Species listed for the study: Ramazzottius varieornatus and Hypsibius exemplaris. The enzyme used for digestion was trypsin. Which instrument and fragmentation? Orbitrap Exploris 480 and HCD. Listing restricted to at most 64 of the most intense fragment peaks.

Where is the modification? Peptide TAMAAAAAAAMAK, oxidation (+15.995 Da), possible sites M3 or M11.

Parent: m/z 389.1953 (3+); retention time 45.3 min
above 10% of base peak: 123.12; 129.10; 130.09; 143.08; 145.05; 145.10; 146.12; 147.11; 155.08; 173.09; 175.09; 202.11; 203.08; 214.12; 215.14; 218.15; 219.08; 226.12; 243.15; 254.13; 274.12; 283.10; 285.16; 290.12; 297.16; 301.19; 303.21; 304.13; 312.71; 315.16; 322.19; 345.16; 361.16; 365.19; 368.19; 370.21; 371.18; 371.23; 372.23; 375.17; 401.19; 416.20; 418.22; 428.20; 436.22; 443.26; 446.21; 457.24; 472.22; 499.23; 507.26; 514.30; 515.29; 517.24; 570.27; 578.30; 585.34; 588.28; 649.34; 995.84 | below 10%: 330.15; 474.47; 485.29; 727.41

Answer: M11 (TAMAAAAAAAM[Oxidation]AK). A modification at M11 accounts for y4 at 436.22, y5 at 507.26 and y6 at 578.30, whereas one at M3 does not.

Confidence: 0.99
What each peak is: 507.26 y5; 436.22 y4; 578.30 y6; 443.26 y5-CH4SO; 145.10 a2; 514.30 y6-CH4SO; 143.08 internal-AA; 372.23 y4-CH4SO; 517.24 b6; 446.21 b5; 499.23 b6-H2O; 218.15 y2; 428.20 b5-H2O; 365.19 y3; 173.09 b2; 649.34 y7; 129.10 y1-H2O; 304.13 b3; 585.34 y7-CH4SO; 203.08 internal-AM; 147.11 y1; 214.12 internal-AAA; 274.12 internal-AMA; 375.17 b4; 254.13 y5^2; 175.09 internal-AM-CO; 290.12 internal-AAM[Oxidation]; 301.19 y3-CH4SO; 345.16 internal-AMAA; 155.08 b2-H2O; 588.28 b7; 219.08 internal-AM[Oxidation]; 361.16 internal-AAAM[Oxidation]; 285.16 internal-AAAA; 570.27 b7-H2O; 418.22 y4-H2O; 130.09 y1-NH3; 727.41 y9-CH4SO